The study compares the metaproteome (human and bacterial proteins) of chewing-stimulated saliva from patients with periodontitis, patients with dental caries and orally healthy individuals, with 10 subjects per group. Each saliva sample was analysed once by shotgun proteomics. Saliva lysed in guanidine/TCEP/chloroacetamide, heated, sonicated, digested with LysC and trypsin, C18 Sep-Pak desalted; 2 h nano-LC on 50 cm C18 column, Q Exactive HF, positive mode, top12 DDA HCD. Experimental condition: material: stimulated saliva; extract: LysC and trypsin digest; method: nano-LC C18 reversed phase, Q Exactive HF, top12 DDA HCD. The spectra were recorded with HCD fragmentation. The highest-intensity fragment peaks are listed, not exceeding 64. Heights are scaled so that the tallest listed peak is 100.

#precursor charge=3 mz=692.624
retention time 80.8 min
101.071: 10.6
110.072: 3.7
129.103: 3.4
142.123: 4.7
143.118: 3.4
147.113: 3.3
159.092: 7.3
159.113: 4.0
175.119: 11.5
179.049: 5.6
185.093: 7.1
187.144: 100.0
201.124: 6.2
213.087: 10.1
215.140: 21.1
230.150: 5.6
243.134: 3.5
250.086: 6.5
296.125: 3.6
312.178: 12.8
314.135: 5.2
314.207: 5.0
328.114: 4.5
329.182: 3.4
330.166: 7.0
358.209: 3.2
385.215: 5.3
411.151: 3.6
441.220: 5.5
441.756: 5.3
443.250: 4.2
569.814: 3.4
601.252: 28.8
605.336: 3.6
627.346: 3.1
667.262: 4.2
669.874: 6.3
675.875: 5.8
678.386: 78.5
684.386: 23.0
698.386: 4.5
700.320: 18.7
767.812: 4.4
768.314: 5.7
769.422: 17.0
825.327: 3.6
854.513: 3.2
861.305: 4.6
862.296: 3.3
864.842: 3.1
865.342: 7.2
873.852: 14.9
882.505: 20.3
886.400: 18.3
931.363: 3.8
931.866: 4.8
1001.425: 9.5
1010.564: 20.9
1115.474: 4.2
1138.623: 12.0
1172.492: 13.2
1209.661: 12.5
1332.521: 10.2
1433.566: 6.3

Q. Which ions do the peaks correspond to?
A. 110.072 -> Imm-H | 159.092 -> Imm-W | 175.119 -> y1 | 185.093 -> int(N(+0.98)P-CO) | 187.144 -> a2 | 213.087 -> int(N(+0.98)P) | 215.140 -> b2 | 296.125 -> int(PDT-H2O) | 312.178 -> y2 | 314.135 -> int(PDT) | 328.114 -> int(N(+0.98)PD) | 330.166 -> b3 | 441.220 -> y3 | 601.252 -> y4 | 700.320 -> y5 | 767.812 -> y12^2+ | 768.314 -> y12^2+ isotope | 825.327 -> y13^2+ | 864.842 -> y14-H2O^2+ | 865.342 -> y14-NH3^2+ | 873.852 -> y14^2+ | 886.400 -> y6 | 931.363 -> y15^2+ | 931.866 -> y15^2+ isotope | 1001.425 -> y7 | 1115.474 -> y8 | 1172.492 -> y9 | 1332.521 -> y10 | 1433.566 -> y11

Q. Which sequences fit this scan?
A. TIN(+0.98)PDTTC(+57.02)GNDWVC(+57.02)EHR, firm

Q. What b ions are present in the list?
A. b2 and b3.

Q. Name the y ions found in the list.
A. y1, y2, y3, y4, y5, y6, y7, y8, y9, y10, y11, y12, y13, y14 and y15.